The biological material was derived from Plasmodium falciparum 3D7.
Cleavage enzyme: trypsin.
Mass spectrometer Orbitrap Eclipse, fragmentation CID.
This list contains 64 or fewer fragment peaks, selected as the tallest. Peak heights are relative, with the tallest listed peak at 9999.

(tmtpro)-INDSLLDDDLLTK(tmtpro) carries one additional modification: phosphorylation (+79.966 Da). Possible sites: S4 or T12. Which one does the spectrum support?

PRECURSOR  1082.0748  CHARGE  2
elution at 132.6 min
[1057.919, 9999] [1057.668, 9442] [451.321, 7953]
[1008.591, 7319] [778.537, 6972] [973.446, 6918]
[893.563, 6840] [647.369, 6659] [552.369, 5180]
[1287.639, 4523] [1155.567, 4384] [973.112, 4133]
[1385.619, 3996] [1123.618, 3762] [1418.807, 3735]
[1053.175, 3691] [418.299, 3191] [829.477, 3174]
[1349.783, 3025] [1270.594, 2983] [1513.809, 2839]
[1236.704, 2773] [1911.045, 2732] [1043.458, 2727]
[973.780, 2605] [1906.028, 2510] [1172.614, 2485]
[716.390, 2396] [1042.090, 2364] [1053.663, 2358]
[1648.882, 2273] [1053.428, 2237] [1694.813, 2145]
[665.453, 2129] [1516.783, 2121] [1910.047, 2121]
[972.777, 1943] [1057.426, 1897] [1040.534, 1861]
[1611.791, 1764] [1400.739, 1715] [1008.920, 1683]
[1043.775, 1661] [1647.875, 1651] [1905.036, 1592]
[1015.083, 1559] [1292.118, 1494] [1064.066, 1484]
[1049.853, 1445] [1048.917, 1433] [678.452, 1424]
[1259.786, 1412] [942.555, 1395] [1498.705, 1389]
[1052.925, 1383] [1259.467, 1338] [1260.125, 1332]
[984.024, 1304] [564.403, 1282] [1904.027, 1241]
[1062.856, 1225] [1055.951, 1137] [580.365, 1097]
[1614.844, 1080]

Modification site S4, peptide (tmtpro)-INDS(ph)LLDDDLLTK(tmtpro). Checked against y4 at 778.537, y5 at 893.563 and y6 at 1008.591: S4 fits, no fit for T12.

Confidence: 0.99
Fragment assignments:
- 418.299: b1
- 451.321: y1
- 552.369: y2
- 647.369: b3
- 665.453: y3
- 716.390: b4-98
- 778.537: y4
- 829.477: b5-98
- 893.563: y5
- 942.555: b6-98
- 1008.591: y6
- 1040.534: b6
- 1123.618: y7
- 1155.567: b7
- 1172.614: b8-98
- 1236.704: y8
- 1270.594: b8
- 1287.639: b9-98
- 1349.783: y9
- 1385.619: b9
- 1418.807: y10-98
- 1498.705: b10
- 1513.809: b11-98
- 1516.783: y10
- 1611.791: b11
- 1614.844: b12-98
- 1647.875: y12-98
- 1648.882: y12-98 isotope
- 1694.813: b12-18